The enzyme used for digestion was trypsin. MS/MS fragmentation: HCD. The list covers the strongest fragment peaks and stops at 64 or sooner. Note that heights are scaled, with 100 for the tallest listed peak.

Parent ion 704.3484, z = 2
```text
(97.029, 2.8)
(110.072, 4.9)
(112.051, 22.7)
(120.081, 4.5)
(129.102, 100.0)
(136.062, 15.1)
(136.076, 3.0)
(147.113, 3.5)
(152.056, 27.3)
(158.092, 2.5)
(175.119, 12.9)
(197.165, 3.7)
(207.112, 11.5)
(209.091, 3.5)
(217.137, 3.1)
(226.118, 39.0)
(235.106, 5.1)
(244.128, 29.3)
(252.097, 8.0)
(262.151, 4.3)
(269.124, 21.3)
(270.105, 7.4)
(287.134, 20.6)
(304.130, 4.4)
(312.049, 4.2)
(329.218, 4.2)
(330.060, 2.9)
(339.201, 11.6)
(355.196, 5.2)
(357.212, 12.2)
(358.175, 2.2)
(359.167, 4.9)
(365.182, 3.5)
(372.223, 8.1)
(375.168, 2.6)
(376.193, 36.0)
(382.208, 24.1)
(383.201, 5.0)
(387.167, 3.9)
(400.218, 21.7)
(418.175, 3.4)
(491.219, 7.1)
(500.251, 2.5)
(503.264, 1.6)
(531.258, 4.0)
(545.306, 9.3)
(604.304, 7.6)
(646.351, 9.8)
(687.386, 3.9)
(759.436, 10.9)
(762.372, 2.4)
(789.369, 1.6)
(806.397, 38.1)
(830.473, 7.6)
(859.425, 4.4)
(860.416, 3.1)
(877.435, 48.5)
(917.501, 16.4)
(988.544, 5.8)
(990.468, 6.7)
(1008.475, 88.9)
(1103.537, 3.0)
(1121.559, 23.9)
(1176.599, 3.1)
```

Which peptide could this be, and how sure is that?
(+43.01)-DKIMATTIDNSR (prob. 0.99)

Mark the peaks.
ion	m/z
y1-NH3	158.092
y1	175.119
y2	262.151
b2-H2O	269.124
b2-NH3	270.105
b2	287.134
MAT internal	304.130
y3-NH3	359.167
a3	372.223
y3	376.193
b3-H2O	382.208
b3	400.218
y4	491.219
a4	503.264
b4	531.258
y5	604.304
y7-NH3	789.369
y7	806.397
y8-H2O	859.425
y8-NH3	860.416
y8	877.435
y9-H2O	990.468
y9	1008.475
y10	1121.559

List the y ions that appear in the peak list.
y1, y2, y3, y4, y5, y7, y8, y9 and y10.